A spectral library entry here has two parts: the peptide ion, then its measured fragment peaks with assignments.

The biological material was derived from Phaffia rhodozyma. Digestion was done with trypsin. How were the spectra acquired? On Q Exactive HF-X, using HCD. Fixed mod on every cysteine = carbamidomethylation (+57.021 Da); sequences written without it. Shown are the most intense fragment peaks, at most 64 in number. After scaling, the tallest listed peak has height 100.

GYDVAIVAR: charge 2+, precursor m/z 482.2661
193.097:100.0 a2
136.076:83.5 immonium Y
529.345:77.3 y5
743.441:57.4 y7
336.119:51.2 b3
221.092:35.9 b2
175.119:35.9 y1
628.414:34.5 y6
458.308:31.2 y4
120.081:24.3
730.419:24.2
207.113:21.7
110.071:20.9
566.366:20.3
129.102:20.3
345.223:17.3 y3
452.715:16.8
199.181:14.7
187.108:14.6
244.165:13.4
147.113:10.8
131.082:10.7
183.149:10.0
159.076:9.6
226.155:9.5
705.375:8.6
616.339:8.5
158.092:8.3 y1-NH3
169.133:7.9
799.382:7.9
767.385:7.7
561.312:7.6
211.144:7.5
157.097:7.4
469.314:7.4
246.156:7.3 y2
634.340:7.1
173.128:7.1
712.787:6.9
217.136:6.8
904.943:6.4
251.150:6.4
171.113:6.4 VA internal
227.175:6.4
249.160:6.3
185.128:6.2 AI internal
159.092:6.1
223.108:6.1
130.086:6.0
477.226:5.8
673.398:5.8
578.014:5.7
157.133:5.7 AI-CO internal
184.073:5.7
199.938:5.7
205.100:5.6
478.710:5.5
309.176:5.4
155.082:5.4
328.197:5.4 y3-NH3
226.230:5.4
341.528:5.3
675.407:5.3
201.124:5.3
Match confidence: 0.99

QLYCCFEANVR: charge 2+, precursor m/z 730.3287
758.342:100.0
120.081:91.4 immonium F
1115.605:69.3
186.087:53.1
379.675:38.8
257.124:33.1
558.306:31.0
190.053:27.6
1202.636:27.1
890.494:24.7
158.092:22.6 y1-NH3
175.119:20.6 y1
661.290:19.7
721.320:18.9 precursor-H2O(2+)
905.408:17.2
575.350:17.1
344.156:16.3
895.409:15.9 y7
1218.502:15.4 y9
199.180:13.9
136.076:13.7 immonium Y
1055.439:13.5 y8
214.155:13.5 a2
183.149:12.9
226.119:11.6
690.379:11.6
1273.673:10.5
1016.512:10.2
1234.613:10.2
453.208:9.9
325.187:9.8
240.098:8.6
159.076:8.5
1018.550:8.0
232.140:7.9
803.463:7.8
549.794:7.7
212.103:7.5
299.134:7.4
547.244:7.4
1087.548:7.3
617.810:7.1
227.175:7.1
224.139:7.0 b2-H2O
229.129:6.9
375.235:6.9
588.310:6.9 y5
735.387:6.8
459.267:6.8 y4
1052.481:6.8
141.066:6.7
418.205:6.4
197.128:6.3
196.144:6.2
326.144:5.9
371.161:5.8
601.823:5.7
741.313:5.7
242.149:5.7 b2
244.165:5.5
129.102:5.4
313.150:5.2
211.144:5.2
589.297:4.9
Match confidence: 0.99

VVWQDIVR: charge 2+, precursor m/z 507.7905
816.436:100.0 y6
171.149:66.5 a2
159.092:46.2 immonium W
630.357:36.9 y5
502.298:26.4 y4
170.060:20.6
391.695:20.4
613.330:18.3 y5-NH3
199.144:17.9 b2
387.271:14.8 y3
175.119:13.8 y1
400.209:9.7 y6-NH3(2+)
915.505:8.9 y7
408.721:7.3 y6(2+)
132.081:7.1
298.119:6.4
315.145:5.7 WQ internal
120.081:5.0
204.112:4.9
187.086:4.8
130.065:4.3
696.366:4.3
274.187:4.0 y2
129.102:3.8
157.134:3.8
685.361:3.6
420.993:3.6
301.154:3.5
301.058:3.5
430.171:3.4 WQD internal
258.160:3.1 VW-CO internal
801.466:3.0
185.165:3.0 IV-CO internal
132.102:2.9
612.347:2.8 y5-H2O
286.155:2.7 VW internal
799.409:2.6 y6-NH3
216.713:2.6
110.072:2.4
127.087:2.3
136.076:2.3
143.118:2.1
199.181:2.0
257.161:1.9 y2-NH3
567.325:1.8
187.144:1.8
377.698:1.7
515.259:1.6
543.256:1.6 WQDI internal
413.146:1.6
306.676:1.6 y5-H2O(2+)
147.113:1.6
158.093:1.6 y1-NH3
882.446:1.6
169.052:1.5
184.073:1.5
800.463:1.4
419.995:1.4
485.270:1.3 y4-NH3
167.055:1.3
300.063:1.3
397.218:1.3
213.160:1.3 IV internal
130.086:1.2
Match confidence: 0.99

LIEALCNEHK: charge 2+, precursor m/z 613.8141
199.180:100.0 a2
414.271:60.9
1000.449:58.5 y8
227.175:34.4 b2
789.400:31.3
871.409:30.5 y7
312.177:27.0
687.287:24.7 y5
999.536:21.0
982.438:19.0 y8-H2O
800.372:18.9 y6
967.521:18.9
183.149:18.5
357.249:16.9
500.272:15.6
284.171:15.5 y2
175.119:14.8
491.723:14.6 y8-H2O(2+)
626.336:11.0
356.217:10.4 b3
211.144:10.2
717.425:9.8
604.340:9.4
228.134:8.8
527.257:8.8 y4
147.113:8.7 y1
233.095:8.6
268.165:8.0
500.728:7.8 y8(2+)
261.090:7.7
243.134:7.0 IE internal
357.067:7.0
427.255:6.9 b4
235.107:6.7
215.139:6.7 IE-CO internal
314.170:6.3 IEA internal
266.161:6.2 y2-H2O
854.338:5.7
395.203:5.5 y3-H2O
129.102:5.5 y1-H2O
475.298:5.5
902.481:5.4
136.076:5.3
436.208:5.1 y7(2+)
110.071:5.1 immonium H
484.263:4.9
880.489:4.8
348.122:4.2
1113.538:4.1 y9
201.087:4.1 EA internal
130.086:4.0 y1-NH3
1096.565:4.0
155.081:3.9
356.070:3.9
557.267:3.8 y9(2+)
229.154:3.8
400.688:3.8 y6(2+)
670.260:3.7 y5-NH3
211.108:3.6
553.319:3.6
133.043:3.4 immonium C(cam)
188.074:3.4
183.113:3.4
325.186:3.3
Match confidence: 0.99

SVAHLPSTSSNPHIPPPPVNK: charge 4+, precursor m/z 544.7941
159.113:100.0 a2
748.435:99.3 y7
703.392:81.3
554.328:46.4 y5
508.288:44.4 b5
209.103:44.3
374.721:43.4 y7(2+)
515.330:41.9
402.244:41.5
285.134:41.4
110.072:34.9 immonium H
322.187:33.6 AHL internal
651.383:30.4 y6
129.102:29.6 y1-H2O
120.081:28.0
261.156:27.1 y2
187.144:24.9
115.087:24.3
235.119:23.0
175.119:23.0
395.204:22.1 b4
457.277:21.8 y4
600.277:21.6
187.108:20.1 b2
646.370:20.1
272.171:19.3
875.439:18.3
147.113:18.2 y1
345.212:17.8
136.076:17.0
921.438:15.8
225.098:14.5
480.291:14.5 a5
141.102:14.3
715.364:14.1
157.133:14.1
549.276:13.2
457.577:13.1
692.369:12.8 b7
217.471:12.5
166.061:12.1
865.477:12.0
488.286:11.8 PPPPV internal
207.124:11.5
714.870:11.4 b14(2+)
658.819:11.2
197.128:10.9
251.150:10.8
257.140:10.7
572.281:10.5
289.161:10.5
635.309:10.5
130.086:10.4 y1-NH3
268.107:10.2
226.119:10.1
674.361:9.9 b7-H2O
379.206:9.8
233.164:9.8
644.323:9.8
457.727:9.7
641.396:9.7
835.440:9.5
553.260:9.5
752.388:9.5
Match confidence: 0.99

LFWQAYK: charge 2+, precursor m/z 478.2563
120.081:100.0 immonium F
495.834:85.2
695.350:77.9 y5
233.165:69.5 a2
381.213:40.2 y3
159.092:37.5 immonium W
299.062:35.9
355.070:33.5
857.462:32.3
429.235:25.9
175.119:25.1
842.414:22.6 y6
147.113:22.1 y1
386.182:19.4 WQA internal
315.144:17.3 WQ internal
129.102:15.8 y1-H2O
492.245:15.1 y4-NH3
239.094:13.4
136.076:13.1 immonium Y
199.180:13.0
217.003:12.6
310.176:11.7 y2
760.407:10.7
173.128:10.6
184.074:10.4
130.086:10.3 y1-NH3
509.270:10.2 y4
110.072:9.9
673.377:9.8
261.159:9.8 b2
241.091:9.2
185.092:8.9
609.358:8.9
301.059:7.8
223.063:7.5
371.121:7.3
297.100:7.3
171.113:7.2
157.097:7.1
130.065:7.1
651.377:7.0
248.148:6.8
295.101:6.8
200.104:6.3 QA internal
334.155:6.2 FW internal
577.378:6.2
143.118:6.0
491.261:5.9 y4-H2O
294.181:5.8
219.149:5.7
140.143:5.6
510.290:5.5
683.352:5.5
295.507:5.4
798.451:5.4
247.144:5.2
297.082:5.2
298.118:5.1
513.276:4.9
678.326:4.9 y5-NH3
225.196:4.9
195.113:4.8
533.249:4.8 FWQA internal
227.175:4.8
Match confidence: 0.99